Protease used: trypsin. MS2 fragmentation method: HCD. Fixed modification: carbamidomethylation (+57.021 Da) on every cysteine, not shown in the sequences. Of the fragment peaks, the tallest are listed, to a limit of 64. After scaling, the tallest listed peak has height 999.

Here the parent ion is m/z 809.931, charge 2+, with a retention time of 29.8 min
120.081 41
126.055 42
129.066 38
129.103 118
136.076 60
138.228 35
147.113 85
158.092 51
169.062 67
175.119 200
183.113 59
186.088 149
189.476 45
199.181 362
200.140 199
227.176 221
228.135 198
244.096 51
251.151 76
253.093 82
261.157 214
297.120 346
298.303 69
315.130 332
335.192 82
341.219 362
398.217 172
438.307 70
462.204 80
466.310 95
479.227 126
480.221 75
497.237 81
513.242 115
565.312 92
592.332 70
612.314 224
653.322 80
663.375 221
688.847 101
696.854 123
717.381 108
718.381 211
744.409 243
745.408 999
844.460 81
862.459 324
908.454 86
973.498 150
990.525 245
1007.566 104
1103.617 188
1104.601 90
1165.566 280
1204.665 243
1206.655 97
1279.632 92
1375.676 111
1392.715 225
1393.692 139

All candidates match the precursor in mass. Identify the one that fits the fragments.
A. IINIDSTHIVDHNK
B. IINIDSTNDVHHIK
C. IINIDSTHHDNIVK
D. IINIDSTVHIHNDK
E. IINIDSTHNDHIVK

It is A, IINIDSTHIVDHNK.

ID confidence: 99%
Annotation:
y1 147.11
y2 261.16
y3 398.22
y4 513.24
y5 612.31
y7 862.46
y10 1165.57
y12^2 696.85
b2 227.18
b3 341.22
b9 1007.57
y1-H2O 129.10
y12-NH3 1375.68
b9-NH3 990.53
a2 199.18